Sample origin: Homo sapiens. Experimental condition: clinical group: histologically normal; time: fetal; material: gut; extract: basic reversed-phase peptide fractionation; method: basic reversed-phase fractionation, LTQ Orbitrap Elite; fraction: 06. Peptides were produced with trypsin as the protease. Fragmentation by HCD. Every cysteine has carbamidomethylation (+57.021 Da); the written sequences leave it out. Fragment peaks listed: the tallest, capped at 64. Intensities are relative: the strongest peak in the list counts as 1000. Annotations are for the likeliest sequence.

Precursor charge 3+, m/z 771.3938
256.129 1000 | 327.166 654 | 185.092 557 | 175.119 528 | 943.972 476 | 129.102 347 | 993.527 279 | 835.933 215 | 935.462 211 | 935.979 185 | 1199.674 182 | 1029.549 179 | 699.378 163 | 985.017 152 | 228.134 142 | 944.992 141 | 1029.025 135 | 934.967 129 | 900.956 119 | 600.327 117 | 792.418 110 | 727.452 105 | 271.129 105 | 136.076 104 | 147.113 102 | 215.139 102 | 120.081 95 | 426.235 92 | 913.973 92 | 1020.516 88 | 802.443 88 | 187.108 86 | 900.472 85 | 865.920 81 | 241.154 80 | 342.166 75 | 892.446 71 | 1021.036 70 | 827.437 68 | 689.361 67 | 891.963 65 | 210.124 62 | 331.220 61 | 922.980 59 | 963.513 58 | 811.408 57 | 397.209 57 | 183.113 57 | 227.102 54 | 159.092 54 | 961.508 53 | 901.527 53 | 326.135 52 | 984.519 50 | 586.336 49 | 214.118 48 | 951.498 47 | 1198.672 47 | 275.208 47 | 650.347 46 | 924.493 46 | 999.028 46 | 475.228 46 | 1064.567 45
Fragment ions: 159.092 W immonium, 175.119 y1+, 185.092 b2+, 187.108 internal-VS, 214.118 internal-AAA, 227.102 internal-PE, 228.134 a3+, 256.129 b3+, 327.166 b4+, 331.220 y2+, 426.235 b5+, 586.336 y9++, 699.378 y11++, 792.418 y12++, 835.933 y13++, 934.967 y15-H2O++, 935.462 y15-NH3++, 943.972 y15++, 1020.516 y17-NH3++, 1029.025 y17++
Proposed sequence: [+42.0106]-AAAAVSESWPELELAERERR (confidence 99%)
Molecular formula: C99H158N30O34; Error: +1.7 ppm; Cleavages seen: 10 of 19; Source protein: Leucine-rich repeat-containing protein 47 (LRRC47, Q8N1G4); Species: Homo sapiens; Residues whose order the peaks leave open: A1-A2, S6-E7, P10-E11, L12-E18